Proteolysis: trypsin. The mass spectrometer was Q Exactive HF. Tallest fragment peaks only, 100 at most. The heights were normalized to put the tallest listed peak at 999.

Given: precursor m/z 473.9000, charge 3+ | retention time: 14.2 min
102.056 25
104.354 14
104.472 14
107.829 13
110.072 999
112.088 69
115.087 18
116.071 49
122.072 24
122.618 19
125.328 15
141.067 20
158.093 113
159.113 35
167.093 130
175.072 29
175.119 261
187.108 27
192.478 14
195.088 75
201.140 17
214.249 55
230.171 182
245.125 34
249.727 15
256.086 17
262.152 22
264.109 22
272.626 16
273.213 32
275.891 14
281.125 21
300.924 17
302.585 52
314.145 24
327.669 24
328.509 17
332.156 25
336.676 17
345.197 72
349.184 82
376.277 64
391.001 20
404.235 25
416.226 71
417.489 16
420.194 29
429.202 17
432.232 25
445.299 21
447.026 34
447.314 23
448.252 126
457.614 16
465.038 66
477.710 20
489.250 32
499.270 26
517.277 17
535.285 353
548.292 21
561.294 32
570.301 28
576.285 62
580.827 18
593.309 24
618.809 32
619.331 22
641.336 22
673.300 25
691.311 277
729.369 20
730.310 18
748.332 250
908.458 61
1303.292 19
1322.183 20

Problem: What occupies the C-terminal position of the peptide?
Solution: Residue: arginine (R).

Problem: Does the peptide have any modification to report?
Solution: Yes, the peptide bears a TMT 6/10/11-plex tag on the N-terminus.

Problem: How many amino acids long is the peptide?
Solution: Peptide length = 12 residues.

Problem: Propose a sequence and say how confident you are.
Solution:
* [TMT6plex]-DSGSDGHSVSSR | 90%

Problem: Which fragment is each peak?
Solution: 110.072 is immonium H | 112.088 is immonium R-17 | 158.093 is y1-17 | 159.113 is internal SV-28 | 167.093 is internal GH-28 | 175.072 is internal SS | 175.119 is y1 | 187.108 is internal SV | 195.088 is internal GH | 230.171 is intact tag | 245.125 is y2-17 | 262.152 is y2 | 327.669 is y6-18^2+ | 332.156 is y3-17 | 336.676 is y6^2+ | 345.197 is b1 | 349.184 is y3 | 404.235 is a2 | 432.232 is b2 | 448.252 is y4 | 477.710 is b8-18^2+ | 489.250 is b3 | 517.277 is y5-18 | 535.285 is y5 | 548.292 is a4 | 576.285 is b4 | 673.300 is b5-18 | 691.311 is b5 | 729.369 is y7 | 748.332 is b6